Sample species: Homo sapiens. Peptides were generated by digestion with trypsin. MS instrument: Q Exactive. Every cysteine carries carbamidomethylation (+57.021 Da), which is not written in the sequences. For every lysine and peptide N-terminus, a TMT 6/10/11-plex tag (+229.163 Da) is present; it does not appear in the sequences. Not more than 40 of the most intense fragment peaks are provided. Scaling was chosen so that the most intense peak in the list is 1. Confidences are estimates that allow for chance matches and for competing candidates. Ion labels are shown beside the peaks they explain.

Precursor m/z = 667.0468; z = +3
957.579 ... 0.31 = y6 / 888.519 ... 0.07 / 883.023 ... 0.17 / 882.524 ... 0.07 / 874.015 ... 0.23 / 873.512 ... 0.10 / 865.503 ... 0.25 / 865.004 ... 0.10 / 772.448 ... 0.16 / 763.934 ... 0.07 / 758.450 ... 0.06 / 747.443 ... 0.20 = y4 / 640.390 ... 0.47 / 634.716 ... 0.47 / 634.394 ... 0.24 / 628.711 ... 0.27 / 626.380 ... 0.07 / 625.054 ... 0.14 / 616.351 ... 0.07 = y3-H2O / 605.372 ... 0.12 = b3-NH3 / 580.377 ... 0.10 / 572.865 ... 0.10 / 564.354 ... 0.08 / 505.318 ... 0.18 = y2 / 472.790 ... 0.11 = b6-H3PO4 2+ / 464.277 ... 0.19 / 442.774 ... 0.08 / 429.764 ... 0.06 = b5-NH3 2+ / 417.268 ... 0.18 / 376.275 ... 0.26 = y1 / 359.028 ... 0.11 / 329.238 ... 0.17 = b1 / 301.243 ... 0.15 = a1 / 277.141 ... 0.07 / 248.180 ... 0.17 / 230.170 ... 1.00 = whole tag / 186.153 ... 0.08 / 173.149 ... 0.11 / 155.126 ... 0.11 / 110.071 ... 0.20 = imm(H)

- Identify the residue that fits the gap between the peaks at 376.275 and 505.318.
  gap=129.043; residue=glutamate (E); residue mass=129.043

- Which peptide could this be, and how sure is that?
  VHRPRS(ph)PILEEK, very high

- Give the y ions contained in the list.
  y1, y2, y4 and y6.

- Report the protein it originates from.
  Nucleosome-remodeling factor subunit BPTF (BPTF, Q12830), residues 211 to 222.